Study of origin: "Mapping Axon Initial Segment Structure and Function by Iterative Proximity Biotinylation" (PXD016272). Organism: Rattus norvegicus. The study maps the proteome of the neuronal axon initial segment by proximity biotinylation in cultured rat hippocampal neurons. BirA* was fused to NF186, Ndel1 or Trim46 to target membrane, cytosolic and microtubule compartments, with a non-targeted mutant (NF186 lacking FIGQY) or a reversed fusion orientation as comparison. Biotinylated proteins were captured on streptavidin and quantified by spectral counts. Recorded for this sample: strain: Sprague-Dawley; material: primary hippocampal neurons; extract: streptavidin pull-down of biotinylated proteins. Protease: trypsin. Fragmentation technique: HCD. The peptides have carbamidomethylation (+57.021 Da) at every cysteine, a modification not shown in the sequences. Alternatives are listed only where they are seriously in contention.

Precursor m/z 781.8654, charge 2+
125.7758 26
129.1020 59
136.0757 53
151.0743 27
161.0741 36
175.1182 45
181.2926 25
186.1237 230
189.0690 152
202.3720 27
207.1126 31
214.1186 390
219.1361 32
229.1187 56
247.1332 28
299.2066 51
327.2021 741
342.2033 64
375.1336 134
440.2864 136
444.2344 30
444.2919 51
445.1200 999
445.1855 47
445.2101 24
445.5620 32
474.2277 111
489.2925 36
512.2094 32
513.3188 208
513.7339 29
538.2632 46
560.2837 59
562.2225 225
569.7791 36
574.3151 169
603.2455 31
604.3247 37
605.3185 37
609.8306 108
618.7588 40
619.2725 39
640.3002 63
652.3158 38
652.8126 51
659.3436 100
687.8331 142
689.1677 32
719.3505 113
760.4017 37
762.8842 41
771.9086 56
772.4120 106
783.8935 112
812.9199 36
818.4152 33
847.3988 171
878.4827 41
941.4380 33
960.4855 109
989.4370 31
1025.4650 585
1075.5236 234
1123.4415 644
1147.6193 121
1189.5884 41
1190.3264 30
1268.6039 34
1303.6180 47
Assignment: GMADIDIQDDKWR [99%]
Modified residues: none
Chemical formula: C66H103N19O23S
Intensity explained: 18%
Cleavages seen: 10 of 12
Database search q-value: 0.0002
Observed mass: 1561.716 Da
Order taken from the database: G1-M2, K11-W12
Labelled peaks:
1075.5236,y8
847.3988,y6
189.0690,b2
687.8331,y11²⁺
375.1336,b4
719.3505,y5
960.4855,y7
652.8126,y10²⁺ iso1
1303.6180,y10
538.2632,y8²⁺
175.1182,y1
652.3158,y10²⁺
604.3247,y4
161.0741,a2
489.2925,y3
603.2455,b6